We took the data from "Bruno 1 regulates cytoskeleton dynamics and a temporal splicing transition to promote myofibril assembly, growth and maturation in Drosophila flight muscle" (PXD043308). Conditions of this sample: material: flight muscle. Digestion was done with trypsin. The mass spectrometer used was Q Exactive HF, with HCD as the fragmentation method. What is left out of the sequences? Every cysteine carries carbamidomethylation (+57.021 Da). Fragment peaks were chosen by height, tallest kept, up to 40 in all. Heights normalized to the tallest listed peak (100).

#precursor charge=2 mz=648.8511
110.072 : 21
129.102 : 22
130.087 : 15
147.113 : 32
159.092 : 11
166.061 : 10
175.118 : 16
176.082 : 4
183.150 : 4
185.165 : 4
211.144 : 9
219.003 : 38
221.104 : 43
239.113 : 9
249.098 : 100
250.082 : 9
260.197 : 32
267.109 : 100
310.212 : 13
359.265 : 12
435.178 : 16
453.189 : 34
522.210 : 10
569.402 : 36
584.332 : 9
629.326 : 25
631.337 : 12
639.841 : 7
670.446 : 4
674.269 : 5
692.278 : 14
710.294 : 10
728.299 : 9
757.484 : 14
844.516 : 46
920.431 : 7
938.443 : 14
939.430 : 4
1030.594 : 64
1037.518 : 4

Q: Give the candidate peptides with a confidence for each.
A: EHWSSTPLVLK 0.99

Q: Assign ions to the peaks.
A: imm. H at 110.072, y1-H2O+ at 129.102, y1-NH3+ at 130.087, y1+ at 147.113, imm. W at 159.092, PL-CO internal at 183.150, PL internal at 211.144, a2+ at 239.113, b2-H2O+ at 249.098, y2+ at 260.197, b2+ at 267.109, PLV internal at 310.212, y3+ at 359.265, b3-H2O+ at 435.178, b3+ at 453.189, b4-H2O+ at 522.210, y5+ at 569.402, y10++ at 584.332, prec-H2O++ at 639.841, y6+ at 670.446, b6-H2O+ at 710.294, b6+ at 728.299, y7+ at 757.484, y8+ at 844.516, b8-H2O+ at 920.431, b8+ at 938.443, y9+ at 1030.594, b9+ at 1037.518

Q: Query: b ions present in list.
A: b2, b3, b6, b8 and b9.

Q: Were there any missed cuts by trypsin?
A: Zero.

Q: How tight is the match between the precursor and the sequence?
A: We calculate m/z 648.8510, so the error is +0.2 ppm.

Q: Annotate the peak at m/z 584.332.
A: m/z 584.332 corresponds to y10++, i.e. the last 10 residues (HWSSTPLVLK), charge 2+.